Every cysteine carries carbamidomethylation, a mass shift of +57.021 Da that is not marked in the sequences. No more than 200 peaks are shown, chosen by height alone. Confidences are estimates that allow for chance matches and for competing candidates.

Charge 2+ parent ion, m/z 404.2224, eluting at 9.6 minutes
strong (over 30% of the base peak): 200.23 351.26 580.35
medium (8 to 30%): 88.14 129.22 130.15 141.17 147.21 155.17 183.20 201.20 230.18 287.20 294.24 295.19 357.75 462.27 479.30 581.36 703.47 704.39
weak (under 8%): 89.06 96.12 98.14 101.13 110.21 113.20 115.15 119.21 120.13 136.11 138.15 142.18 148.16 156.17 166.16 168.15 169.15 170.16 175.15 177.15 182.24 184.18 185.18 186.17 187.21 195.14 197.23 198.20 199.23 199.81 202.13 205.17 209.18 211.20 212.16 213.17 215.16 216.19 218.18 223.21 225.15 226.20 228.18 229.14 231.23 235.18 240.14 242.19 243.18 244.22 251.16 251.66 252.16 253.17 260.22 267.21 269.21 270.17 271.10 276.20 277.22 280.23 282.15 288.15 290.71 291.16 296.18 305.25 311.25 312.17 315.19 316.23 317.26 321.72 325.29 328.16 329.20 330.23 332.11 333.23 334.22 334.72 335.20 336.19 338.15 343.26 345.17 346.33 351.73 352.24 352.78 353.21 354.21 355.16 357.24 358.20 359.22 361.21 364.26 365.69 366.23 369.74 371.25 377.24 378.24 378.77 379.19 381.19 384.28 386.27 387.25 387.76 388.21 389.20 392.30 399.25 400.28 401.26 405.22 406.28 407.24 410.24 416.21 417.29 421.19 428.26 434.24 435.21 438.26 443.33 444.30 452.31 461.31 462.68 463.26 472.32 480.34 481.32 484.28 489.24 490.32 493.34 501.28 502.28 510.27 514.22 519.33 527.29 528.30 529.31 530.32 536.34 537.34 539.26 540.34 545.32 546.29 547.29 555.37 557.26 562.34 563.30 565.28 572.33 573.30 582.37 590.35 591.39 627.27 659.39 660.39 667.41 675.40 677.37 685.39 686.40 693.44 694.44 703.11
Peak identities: 147.21 = y1, 294.24 = y2, 351.26 = y3, 479.30 = y4, 580.35 = y5, 693.44 = y6, 228.18 = b2, 129.22 = y1-H2O, 277.22 = y2-NH3, 333.23 = y3-H2O, 461.31 = y4-H2O, 462.27 = y4-NH3, 562.34 = y5-H2O, 200.23 = a2, 120.13 = Imm-F, 480.34 = y4 M+1, 581.36 = y5 M+1, 694.44 = y6 M+1
Match: NITQGFK
Confidence: 99%
Molecular formula: C36H58N10O11; Theoretical neutral mass: 806.4287 Da; Matched intensity: 47%; Bond coverage: 6 of 6; Protein: Glutamate dehydrogenase (Nmar_1312, A9A2G9); Location: 382-388; Species: Nitrosopumilus maritimus; Precursor neutral mass: 806.430 Da

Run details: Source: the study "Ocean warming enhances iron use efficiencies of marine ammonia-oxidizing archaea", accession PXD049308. The origin of the sample is Nitrosopumilus maritimus SCM1. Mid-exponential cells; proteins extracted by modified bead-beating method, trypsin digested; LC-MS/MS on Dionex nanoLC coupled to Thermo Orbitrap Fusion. Sample conditions: strain: SCM1; material: whole cells; medium: trace metal clean medium with 1 mM ammonia. Proteins were digested with trypsin. Instrument of acquisition: Orbitrap Fusion. MS2 resolution: low (0.5 m/z tolerance).